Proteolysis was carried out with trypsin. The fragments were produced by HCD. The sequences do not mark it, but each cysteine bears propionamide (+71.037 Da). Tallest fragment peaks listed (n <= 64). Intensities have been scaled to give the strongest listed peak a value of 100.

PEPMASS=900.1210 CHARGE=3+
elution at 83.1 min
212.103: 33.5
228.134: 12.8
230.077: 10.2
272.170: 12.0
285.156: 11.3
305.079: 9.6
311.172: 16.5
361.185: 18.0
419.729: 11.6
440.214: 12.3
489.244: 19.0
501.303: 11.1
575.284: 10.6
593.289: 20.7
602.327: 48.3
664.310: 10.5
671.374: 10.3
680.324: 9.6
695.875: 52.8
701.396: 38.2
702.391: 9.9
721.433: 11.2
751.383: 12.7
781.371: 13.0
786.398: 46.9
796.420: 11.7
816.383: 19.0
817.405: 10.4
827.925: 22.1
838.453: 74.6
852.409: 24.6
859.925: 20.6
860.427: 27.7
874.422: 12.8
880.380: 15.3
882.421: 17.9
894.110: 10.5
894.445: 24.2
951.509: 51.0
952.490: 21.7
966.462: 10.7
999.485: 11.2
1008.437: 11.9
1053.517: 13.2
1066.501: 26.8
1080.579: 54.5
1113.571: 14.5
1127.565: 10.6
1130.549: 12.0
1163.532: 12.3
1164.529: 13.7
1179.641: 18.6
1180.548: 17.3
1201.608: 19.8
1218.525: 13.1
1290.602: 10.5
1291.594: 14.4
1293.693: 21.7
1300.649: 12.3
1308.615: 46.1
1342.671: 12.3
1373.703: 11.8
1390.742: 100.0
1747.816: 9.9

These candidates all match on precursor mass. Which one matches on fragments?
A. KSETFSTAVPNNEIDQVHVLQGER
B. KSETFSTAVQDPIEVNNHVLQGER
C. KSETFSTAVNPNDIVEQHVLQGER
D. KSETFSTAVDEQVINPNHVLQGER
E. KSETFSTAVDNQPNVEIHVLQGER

(E)
Matched b and y ion counts: 14 for A, 14 for B, 13 for C, 14 for D and 22 for E.

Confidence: almost certain, 99%
Ions assigned:
m/z 361.185: y3
m/z 489.244: y4
m/z 602.327: y5
m/z 701.396: y6
m/z 838.453: y7
m/z 419.729: y7++
m/z 1080.579: y9
m/z 1179.641: y10
m/z 1293.693: y11
m/z 1390.742: y12
m/z 695.875: y12++
m/z 1053.517: y19++
m/z 593.289: b5
m/z 680.324: b6
m/z 781.371: b7
m/z 852.409: b8
m/z 1066.501: b10
m/z 1180.548: b11
m/z 1308.615: b12
m/z 1747.816: b16
m/z 874.422: b16++
m/z 999.485: b18++
m/z 1373.703: y12-NH3
m/z 751.383: y13-NH3++
m/z 575.284: b5-H2O
m/z 1163.532: b11-NH3
m/z 1290.602: b12-H2O
m/z 1291.594: b12-NH3
m/z 894.110: precursor-H2O+++
m/z 894.445: precursor-NH3+++
m/z 212.103: internal-PN
m/z 230.077: internal-DN
m/z 311.172: internal-PNV
m/z 440.214: internal-PNVE
m/z 1164.529: b11-NH3 13C